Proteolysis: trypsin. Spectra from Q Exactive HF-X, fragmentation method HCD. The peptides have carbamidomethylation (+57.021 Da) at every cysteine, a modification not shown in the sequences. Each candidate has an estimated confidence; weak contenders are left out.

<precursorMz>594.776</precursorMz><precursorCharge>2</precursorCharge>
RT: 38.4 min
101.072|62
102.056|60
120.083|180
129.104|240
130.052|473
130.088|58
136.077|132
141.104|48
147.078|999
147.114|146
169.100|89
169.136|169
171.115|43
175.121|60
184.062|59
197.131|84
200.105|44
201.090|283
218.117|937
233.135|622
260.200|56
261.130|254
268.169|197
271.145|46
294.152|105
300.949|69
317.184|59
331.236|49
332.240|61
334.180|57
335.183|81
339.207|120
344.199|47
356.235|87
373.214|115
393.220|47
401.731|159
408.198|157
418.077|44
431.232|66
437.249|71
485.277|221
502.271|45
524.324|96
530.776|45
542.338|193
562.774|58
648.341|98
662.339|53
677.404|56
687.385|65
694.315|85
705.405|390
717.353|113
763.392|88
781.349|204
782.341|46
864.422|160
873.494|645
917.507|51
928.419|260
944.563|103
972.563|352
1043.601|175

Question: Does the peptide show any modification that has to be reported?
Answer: Yes, this peptide has oxidation on M1 and oxidation on M9.

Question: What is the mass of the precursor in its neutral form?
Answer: (m/z − 1.00728) × 2 = 1187.537 Da.

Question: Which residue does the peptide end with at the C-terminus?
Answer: Lysine [K].

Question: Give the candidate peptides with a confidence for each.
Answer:
1. M(+15.99)LFSGEDVM(+15.99)K [very strong, 99%]

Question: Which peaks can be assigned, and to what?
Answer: 102.056 = imm(E); 120.083 = imm(F); 129.104 = y1-H2O; 130.088 = y1-NH3; 147.114 = y1; 197.131 = b2-CH4SO; 233.135 = a2; 261.130 = b2; 294.152 = y2; 344.199 = b3-CH4SO; 393.220 = y3; 408.198 = b3; 431.232 = b4-CH4SO; 562.774 = prec-CH4SO 2+; 694.315 = y6; 717.353 = y7-CH4SO; 781.349 = y7; 864.422 = y8-CH4SO; 928.419 = y8
Looks chimeric with: KQVSVYPAVAQ (2+, m/z 595.34): 147.078 = y1; 218.117 = y2; 317.184 = y3; 356.235 = b3; 485.277 = y5; 542.338 = b5; 648.341 = y6; 705.405 = b6; 873.494 = b8; 972.563 = b9; 1043.601 = b10